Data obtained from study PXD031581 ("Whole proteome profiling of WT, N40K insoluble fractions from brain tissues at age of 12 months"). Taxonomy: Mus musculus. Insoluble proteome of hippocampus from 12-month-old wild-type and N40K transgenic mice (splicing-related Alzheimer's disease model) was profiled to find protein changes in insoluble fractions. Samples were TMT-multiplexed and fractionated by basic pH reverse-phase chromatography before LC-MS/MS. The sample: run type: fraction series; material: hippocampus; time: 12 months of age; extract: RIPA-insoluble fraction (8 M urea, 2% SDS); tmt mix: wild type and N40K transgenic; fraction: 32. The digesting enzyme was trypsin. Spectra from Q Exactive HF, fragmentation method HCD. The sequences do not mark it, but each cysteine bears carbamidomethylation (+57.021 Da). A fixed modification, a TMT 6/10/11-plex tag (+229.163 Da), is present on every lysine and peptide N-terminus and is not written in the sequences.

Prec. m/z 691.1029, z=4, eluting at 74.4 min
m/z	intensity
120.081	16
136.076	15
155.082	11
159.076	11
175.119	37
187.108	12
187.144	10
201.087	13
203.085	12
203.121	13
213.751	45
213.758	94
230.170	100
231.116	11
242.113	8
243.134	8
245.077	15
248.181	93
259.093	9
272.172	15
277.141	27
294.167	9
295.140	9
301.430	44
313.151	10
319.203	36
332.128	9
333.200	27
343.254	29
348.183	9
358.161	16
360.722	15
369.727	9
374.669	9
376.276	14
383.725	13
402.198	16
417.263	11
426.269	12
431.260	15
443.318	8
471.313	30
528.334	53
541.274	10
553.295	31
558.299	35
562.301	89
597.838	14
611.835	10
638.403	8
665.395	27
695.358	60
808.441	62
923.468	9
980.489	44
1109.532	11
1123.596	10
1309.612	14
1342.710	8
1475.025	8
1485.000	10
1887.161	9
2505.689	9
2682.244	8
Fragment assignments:
- y5+, 402.198
- y6+, 558.299
- y7+, 695.358
- y7++, 348.183
- y8+, 808.441
- y9+, 923.468
- y10+, 980.489
- y11+, 1109.532
- y13+, 1309.612
- b1+, 343.254
- b2+, 471.313
- b3+, 528.334
- b4+, 665.395
- b4++, 333.200
- b5++, 383.725
- b8+, 1123.596
- b8++, 562.301
- b9++, 611.835
- y6-NH3+, 541.274
- b6-H2O++, 431.260
- b8-H2O++, 553.295
- a2+, 443.318
- internal-PG, 155.082
- internal-SA, 159.076
- internal-AE, 201.087
- internal-MA, 203.085
- internal-VM-CO, 203.121
- internal-VM, 231.116
- internal-PGS, 242.113
- internal-LE, 243.134
- internal-ED, 245.077
- internal-EE, 259.093
- internal-HR, 294.167
- internal-PGSA, 313.151
- internal-MAE, 332.128
- internal-LED, 358.161
- cleaved tag, 230.170
Top candidate: LQGHTLEDVVMAEEGDIHRPGSAA (99%)
Modified residues: only the fixed ones
Chemical formula: C114[13C]4H190N33[15N]O40S
Mass error: +4.4 ppm
Cleavages seen: 15 of 23
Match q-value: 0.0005
Organism: Mus musculus
Precursor neutral mass: 2760.382 Da
Stretches of unproven order: L6-D8, V10-M11, A12-E13, P20-A24